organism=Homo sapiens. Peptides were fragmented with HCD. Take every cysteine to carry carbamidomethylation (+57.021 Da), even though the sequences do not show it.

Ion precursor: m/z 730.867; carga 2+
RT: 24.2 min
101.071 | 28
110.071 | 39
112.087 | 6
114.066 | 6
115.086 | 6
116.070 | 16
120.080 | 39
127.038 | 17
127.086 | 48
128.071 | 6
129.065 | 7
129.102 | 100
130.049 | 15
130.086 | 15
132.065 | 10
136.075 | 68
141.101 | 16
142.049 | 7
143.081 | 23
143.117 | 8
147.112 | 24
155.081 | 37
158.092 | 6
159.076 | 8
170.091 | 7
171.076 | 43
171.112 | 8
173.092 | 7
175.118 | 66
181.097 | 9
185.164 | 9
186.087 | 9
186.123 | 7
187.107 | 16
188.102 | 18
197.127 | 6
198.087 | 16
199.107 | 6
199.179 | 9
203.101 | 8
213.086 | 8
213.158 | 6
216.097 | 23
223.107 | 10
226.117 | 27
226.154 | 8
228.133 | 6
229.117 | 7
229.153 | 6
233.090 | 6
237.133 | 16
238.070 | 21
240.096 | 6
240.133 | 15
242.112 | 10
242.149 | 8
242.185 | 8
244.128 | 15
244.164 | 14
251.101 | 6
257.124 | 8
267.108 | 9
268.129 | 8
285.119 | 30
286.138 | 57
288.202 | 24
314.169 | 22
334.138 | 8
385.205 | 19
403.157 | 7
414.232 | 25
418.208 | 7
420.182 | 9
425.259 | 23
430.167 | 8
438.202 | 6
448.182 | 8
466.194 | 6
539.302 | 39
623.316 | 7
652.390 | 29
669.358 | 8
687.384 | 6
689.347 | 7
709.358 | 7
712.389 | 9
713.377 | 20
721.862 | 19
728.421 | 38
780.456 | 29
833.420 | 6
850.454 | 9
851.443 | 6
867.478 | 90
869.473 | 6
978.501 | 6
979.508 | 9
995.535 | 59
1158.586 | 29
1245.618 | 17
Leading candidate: GGTSYQSQINHIR
Match probability: 99%
Alternative assignments: none close
Modifications: none
Chemical formula: C61H97N21O21
Matched intensity: 39%
Cleavages seen: 10 of 12
Organism: Homo sapiens
Fragment ions:
ion	m/z
imm Q	101.071
imm H	110.071
imm R-NH3	112.087
imm Y	136.075
y1-NH3	158.092
y1	175.118
a3	188.102
b3-H2O	198.087
b3	216.097
b4-H2O	285.119
y2	288.202
y3	425.259
b5-H2O	448.182
b5	466.194
y4	539.302
y10²⁺	623.316
y5	652.390
p-H2O²⁺	721.862
y6	780.456
y7-NH3	850.454
y7	867.478
y8-NH3	978.501
y8	995.535
y9	1158.586
y10	1245.618